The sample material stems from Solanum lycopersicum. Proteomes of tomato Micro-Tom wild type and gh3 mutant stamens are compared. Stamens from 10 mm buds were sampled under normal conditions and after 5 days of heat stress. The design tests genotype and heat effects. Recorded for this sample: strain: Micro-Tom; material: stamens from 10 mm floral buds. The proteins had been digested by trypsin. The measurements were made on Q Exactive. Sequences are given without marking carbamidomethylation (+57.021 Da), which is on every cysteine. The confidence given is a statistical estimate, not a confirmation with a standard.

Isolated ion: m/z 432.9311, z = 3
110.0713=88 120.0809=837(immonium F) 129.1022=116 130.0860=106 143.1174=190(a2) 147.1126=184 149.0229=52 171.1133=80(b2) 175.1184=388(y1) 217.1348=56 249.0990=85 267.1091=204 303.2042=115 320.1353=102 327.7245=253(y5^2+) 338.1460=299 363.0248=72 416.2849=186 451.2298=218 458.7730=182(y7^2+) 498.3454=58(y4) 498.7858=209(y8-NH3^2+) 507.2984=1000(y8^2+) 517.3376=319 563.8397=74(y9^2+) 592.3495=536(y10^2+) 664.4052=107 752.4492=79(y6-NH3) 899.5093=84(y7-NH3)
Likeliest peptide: LGLPFDRPLLR (0.99)
PTMs: none
Molecular formula: C61H101N17O14
Monoisotopic mass: 1295.7714 Da
Backbone bonds with an ion: 7 of 10
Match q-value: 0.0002
From protein: Probable Ufm1-specific protease (LOC101255383, A0A3Q7GE94)
Protein positions: 395-405
Taxon: Solanum lycopersicum
Observed mass: 1295.771 Da
Residues whose order the peaks leave open: F5-D6, P8-L10